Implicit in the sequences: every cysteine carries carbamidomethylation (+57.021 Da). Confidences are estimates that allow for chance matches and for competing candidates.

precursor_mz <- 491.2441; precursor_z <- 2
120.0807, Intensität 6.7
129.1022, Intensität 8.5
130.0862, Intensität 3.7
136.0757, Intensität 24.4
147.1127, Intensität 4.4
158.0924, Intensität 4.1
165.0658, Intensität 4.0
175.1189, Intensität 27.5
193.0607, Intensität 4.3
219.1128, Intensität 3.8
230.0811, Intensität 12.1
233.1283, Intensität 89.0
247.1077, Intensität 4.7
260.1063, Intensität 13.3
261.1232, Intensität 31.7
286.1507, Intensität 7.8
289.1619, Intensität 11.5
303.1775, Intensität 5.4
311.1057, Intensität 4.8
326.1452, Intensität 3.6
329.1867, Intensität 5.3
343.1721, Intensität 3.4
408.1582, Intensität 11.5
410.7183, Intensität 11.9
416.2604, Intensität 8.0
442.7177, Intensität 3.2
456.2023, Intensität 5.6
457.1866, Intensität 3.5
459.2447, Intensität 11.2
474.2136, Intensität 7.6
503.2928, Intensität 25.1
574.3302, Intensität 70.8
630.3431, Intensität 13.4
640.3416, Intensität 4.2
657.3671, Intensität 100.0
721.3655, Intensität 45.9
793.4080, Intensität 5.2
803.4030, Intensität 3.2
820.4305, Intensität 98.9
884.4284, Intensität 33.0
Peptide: PYM(+15.99)ASLQR, 0.99
Molecular formula: C42H68N12O13S | Theoretical neutral mass: 980.4750 Da | Bond coverage: 7 of 7 | Source protein: Granzyme M (GZMM, P51124) | Organism: Homo sapiens | Measured neutral mass: 980.474 Da
Peak assignments:
  175.1189 y1
  303.1775 y2
  416.2604 y3
  503.2928 y4
  574.3302 y5
  721.3655 y6
  884.4284 y7
  442.7177 y7(2+)
  261.1232 b2
  408.1582 b3
  158.0924 y1-NH3
  286.1507 y2-NH3
  657.3671 y6-CH4SO
  820.4305 y7-CH4SO
  410.7183 y7-CH4SO(2+)
  233.1283 a2
  459.2447 prec-CH4SO(2+)
  311.1057 internal-YM(+15.99)
  136.0757 imm(Y)

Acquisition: Source organism: Homo sapiens. The sample: clinical group: histologically normal; time: adult; material: natural killer cells; extract: SDS-PAGE gel protein fractionation; method: gel fractionation, LTQ Orbitrap Elite; fraction: 17. Digestion protease: trypsin. The method of fragmentation was HCD.